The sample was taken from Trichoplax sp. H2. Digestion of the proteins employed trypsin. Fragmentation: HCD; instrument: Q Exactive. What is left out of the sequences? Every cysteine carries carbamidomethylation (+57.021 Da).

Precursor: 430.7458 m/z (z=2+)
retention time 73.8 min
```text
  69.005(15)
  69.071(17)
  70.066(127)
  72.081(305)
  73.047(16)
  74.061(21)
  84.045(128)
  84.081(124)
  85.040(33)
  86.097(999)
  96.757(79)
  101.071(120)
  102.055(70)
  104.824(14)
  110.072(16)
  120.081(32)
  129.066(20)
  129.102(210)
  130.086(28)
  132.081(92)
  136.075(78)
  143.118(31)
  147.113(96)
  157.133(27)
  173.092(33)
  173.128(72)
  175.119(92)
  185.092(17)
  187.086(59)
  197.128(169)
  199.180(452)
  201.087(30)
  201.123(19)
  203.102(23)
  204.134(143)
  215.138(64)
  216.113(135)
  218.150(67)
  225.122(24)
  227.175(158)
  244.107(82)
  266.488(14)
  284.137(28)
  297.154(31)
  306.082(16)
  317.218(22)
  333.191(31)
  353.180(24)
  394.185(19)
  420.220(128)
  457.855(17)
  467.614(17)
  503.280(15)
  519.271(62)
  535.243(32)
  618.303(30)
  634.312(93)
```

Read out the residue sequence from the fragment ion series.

At charge 2+, a precursor m/z of 430.7458 gives a neutral mass of 859.477 Da.

Beginning at water plus a proton (19.018), read the y ions from the C-terminus:
y1 175.119: +156.101 = R
y3 333.191: +158.072 = perhaps A + S, or G + T (order unknown)
y4 420.220: +87.029 = S
y5 535.243: +115.023 = D
y6 634.312: +99.069 = V
Interval from the last y ion to the full peptide (MH+): 226.17 = tentatively L/I + L/I

Together the steps give {226.17}VDS{158.072}R, with each open stretch written as its mass.

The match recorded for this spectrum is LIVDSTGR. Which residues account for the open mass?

- LI: calculated 226.168, observed 226.17
- TG: calculated 158.069, observed 158.072
Total: 859.476 Da calculated, 859.477 Da from the precursor.

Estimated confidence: 98%
Peak labels: y1 +R at 175.12 | y3 +TG at 333.19 | y4 +S at 420.22 | y5 +D at 535.24 | y6 +V at 634.31 | b2 +LI at 227.18 | a2 at 199.18 | imm(V) at 72.08 | imm(T) at 74.06 | imm(L/I) at 86.10